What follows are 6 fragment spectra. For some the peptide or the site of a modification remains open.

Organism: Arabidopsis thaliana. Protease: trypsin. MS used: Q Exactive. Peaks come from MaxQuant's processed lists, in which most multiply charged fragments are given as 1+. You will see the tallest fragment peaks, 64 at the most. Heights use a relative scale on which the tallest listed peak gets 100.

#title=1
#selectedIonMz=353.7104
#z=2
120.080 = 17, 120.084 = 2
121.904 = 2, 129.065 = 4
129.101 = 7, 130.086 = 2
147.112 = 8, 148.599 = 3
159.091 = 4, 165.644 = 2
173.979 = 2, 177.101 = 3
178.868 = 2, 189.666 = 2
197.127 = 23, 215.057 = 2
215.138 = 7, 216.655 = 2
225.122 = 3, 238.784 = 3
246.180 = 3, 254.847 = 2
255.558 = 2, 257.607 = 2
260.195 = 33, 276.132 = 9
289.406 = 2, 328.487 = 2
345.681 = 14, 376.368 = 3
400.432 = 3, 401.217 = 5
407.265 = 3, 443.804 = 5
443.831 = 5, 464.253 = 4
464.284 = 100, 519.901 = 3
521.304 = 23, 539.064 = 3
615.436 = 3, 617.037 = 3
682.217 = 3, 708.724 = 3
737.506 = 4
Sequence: none found

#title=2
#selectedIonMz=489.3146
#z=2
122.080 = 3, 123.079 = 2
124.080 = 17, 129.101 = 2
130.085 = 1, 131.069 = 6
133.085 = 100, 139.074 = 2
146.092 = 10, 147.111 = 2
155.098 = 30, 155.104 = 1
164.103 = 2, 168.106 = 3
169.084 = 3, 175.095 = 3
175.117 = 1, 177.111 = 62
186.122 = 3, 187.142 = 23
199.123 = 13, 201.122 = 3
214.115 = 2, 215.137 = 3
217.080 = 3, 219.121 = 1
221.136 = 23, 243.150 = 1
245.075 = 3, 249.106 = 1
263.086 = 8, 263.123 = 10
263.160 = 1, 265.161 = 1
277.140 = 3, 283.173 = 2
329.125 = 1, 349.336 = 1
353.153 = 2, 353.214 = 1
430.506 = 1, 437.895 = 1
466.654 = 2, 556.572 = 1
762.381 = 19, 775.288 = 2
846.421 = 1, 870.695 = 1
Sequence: unknown

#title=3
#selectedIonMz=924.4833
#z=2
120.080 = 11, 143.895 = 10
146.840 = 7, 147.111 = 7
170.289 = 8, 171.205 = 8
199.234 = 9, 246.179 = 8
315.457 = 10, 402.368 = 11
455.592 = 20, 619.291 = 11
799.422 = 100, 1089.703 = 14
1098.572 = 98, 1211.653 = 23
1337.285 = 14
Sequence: LSMASFLGELPLNNDVK
Estimated probability: 90%
Precursor mass error: +1.2 ppm
Explained peaks: 799.422 y7; 1098.572 y10; 1211.653 y11; 120.080 Imm-F; 619.291 b6-H2O; 246.179 y2; 147.111 y1

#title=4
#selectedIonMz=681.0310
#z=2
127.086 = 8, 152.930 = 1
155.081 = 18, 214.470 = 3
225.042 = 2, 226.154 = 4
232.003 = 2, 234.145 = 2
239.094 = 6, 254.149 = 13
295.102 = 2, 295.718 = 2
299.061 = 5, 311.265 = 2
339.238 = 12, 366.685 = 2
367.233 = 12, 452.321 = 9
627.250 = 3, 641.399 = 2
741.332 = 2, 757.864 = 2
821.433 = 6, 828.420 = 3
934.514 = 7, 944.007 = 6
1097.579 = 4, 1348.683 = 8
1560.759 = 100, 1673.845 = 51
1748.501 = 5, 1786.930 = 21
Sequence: not identified

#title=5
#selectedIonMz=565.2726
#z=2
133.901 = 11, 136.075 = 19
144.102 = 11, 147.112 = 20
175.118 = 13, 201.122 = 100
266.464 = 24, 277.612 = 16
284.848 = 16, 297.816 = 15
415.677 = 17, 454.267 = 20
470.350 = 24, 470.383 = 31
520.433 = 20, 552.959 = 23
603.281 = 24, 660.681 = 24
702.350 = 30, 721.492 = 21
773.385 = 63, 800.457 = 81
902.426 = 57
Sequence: no reliable match

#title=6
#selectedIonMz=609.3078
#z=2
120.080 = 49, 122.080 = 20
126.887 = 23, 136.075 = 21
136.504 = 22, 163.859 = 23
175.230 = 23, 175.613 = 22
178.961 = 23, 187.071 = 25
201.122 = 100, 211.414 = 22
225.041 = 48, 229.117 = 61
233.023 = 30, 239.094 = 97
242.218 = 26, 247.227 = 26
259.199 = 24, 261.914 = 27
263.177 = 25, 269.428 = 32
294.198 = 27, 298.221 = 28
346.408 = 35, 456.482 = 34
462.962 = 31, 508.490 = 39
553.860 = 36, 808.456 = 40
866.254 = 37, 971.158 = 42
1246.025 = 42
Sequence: unidentified